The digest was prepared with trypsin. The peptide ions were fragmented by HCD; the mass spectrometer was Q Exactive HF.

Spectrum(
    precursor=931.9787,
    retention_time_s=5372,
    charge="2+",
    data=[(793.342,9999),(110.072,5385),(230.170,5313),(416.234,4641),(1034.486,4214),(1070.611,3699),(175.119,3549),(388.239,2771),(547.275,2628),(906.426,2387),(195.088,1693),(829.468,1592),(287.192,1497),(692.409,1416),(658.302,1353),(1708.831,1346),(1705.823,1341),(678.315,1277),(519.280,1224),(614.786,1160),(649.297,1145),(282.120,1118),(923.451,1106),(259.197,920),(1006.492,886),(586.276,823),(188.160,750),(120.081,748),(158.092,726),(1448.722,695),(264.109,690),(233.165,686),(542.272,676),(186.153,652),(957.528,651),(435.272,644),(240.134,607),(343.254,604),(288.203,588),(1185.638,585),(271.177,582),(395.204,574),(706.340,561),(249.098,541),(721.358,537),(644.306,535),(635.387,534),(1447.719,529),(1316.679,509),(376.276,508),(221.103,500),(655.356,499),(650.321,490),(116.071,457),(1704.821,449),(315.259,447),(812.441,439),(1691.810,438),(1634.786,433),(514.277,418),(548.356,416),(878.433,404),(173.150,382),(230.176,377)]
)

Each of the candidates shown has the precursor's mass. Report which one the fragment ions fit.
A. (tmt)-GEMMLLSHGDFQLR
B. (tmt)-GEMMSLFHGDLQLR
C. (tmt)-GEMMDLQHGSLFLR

C, sequence (tmt)-GEMMDLQHGSLFLR. Matched b and y fragment ions: 9 for A, 10 for B and 22 for C.

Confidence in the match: almost certain
Peak assignments:
110.072	imm(H)
120.081	imm(F)
158.092	y_1-17
175.119	y_1
195.088	HG internal
230.170	whole tag
259.197	a_1
264.109	HGS-18 internal
271.177	y_2-17
282.120	HGS internal
287.192	b_1
288.203	y_2
388.239	a_2
395.204	HGSL internal
416.234	b_2
435.272	y_3
519.280	a_3
547.275	b_3
548.356	y_4
586.276	b_8^2
614.786	b_9^2
635.387	y_5
649.297	b_10-18^2
650.321	a_4
658.302	b_10^2
678.315	b_4
692.409	y_6
793.342	b_5
812.441	y_7-17
829.468	y_7
878.433	a_6
906.426	b_6
957.528	y_8
1006.492	a_7
1034.486	b_7
1070.611	y_9
1185.638	y_10
1316.679	y_11
1447.719	y_12
1448.722	y_12 iso1